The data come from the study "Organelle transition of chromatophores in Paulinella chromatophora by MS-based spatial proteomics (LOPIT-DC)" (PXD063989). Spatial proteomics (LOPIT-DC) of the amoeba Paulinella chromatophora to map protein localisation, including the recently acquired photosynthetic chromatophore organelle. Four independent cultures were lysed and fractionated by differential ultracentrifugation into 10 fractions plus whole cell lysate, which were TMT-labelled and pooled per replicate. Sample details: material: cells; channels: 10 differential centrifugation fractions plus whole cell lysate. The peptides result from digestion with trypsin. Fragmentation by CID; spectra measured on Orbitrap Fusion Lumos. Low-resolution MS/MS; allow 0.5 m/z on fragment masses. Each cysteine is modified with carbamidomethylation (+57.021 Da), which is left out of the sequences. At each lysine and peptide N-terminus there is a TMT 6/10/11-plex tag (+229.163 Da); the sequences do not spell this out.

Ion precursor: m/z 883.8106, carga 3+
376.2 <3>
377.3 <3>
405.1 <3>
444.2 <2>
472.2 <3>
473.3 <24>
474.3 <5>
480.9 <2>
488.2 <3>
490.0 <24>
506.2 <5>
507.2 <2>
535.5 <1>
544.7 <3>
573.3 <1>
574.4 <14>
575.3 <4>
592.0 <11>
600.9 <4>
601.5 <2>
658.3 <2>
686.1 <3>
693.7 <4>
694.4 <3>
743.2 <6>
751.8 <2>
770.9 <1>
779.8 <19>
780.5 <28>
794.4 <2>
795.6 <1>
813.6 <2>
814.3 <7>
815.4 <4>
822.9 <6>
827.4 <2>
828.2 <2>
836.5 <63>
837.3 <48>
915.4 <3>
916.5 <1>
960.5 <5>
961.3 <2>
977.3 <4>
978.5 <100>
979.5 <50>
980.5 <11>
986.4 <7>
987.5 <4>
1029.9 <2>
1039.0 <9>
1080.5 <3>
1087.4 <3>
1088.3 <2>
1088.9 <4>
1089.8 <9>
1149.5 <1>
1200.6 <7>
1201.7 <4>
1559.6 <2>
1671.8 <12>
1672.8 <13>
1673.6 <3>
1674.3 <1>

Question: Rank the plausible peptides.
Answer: GGNTALATATIDADGIPSGYTPK
Certainty: 99%
Other possibilities: none in contention

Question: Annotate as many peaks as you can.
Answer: [(376.2, "y1+"), (473.3, "y2+"), (474.3, "y2+ iso1"), (490.0, "y7++"), (574.4, "y3+"), (575.3, "y3+ iso1"), (592.0, "b11-H2O++"), (600.9, "b11++"), (693.7, "b13++"), (779.8, "b15++"), (794.4, "y5+"), (814.3, "b7+"), (815.4, "b7+ iso1"), (836.5, "b16++"), (915.4, "b8+"), (916.5, "b8+ iso1"), (960.5, "y7-H2O+"), (961.3, "y7-H2O+ iso1"), (978.5, "y7+"), (979.5, "y7+ iso1"), (986.4, "b9+"), (987.5, "b9+ iso1"), (1039.0, "b20++"), (1087.4, "b10+"), (1088.3, "b10+ iso1"), (1088.9, "b21++"), (1200.6, "b11+"), (1201.7, "b11+ iso1"), (1671.8, "b16+"), (1672.8, "b16+ iso1")]

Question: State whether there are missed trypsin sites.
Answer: None present.

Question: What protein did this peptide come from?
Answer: 30S ribosomal protein 3, chloroplastic (ycf65, B1X3Z3), residues 48 to 70.